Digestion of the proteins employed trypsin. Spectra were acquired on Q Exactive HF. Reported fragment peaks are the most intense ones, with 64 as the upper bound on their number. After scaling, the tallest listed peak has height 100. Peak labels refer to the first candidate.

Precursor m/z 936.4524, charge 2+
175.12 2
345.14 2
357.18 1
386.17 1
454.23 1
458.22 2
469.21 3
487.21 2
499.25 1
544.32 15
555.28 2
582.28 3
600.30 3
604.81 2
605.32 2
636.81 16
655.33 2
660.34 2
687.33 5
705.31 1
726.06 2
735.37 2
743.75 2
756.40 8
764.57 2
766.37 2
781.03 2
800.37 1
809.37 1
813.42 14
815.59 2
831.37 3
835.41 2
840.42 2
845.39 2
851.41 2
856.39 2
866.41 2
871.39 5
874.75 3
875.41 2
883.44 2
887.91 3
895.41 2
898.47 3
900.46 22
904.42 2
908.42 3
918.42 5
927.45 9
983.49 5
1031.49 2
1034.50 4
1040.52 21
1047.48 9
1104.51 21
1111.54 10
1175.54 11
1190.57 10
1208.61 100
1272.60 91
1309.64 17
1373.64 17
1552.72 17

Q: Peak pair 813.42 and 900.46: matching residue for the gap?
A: The residue mass of serine (S) is 87.03, which matches the gap of 87.04.

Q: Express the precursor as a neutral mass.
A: 1870.890 Da, obtained as 2 × (m/z − 1.00728).

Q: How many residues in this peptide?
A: 20 residues.

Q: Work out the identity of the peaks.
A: 175.12 (y1); 544.32 (y5); 756.40 (y7); 813.42 (y8); 900.46 (y9); 1047.48 (y10); 1104.51 (y11); 1175.54 (y12); 1272.60 (y13); 636.81 (y13(2+)); 1373.64 (y14); 687.33 (y14(2+)); 499.25 (b6); 600.30 (b7); 883.44 (y9-17); 1040.52 (y11-64); 1111.54 (y12-64); 1208.61 (y13-64); 604.81 (y13-64(2+)); 1309.64 (y14-64); 655.33 (y14-64(2+)); 800.37 (y17-17(2+)); 856.39 (y18-18(2+)); 582.28 (b7-18); 927.45 (parent-18(2+)); 345.14 (GGET internal); 357.18 (IGGE internal); 386.17 (DGNV internal)

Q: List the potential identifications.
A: AAIGGETPAGM[Oxidation]SGPDGNVVR
Confidence: 99%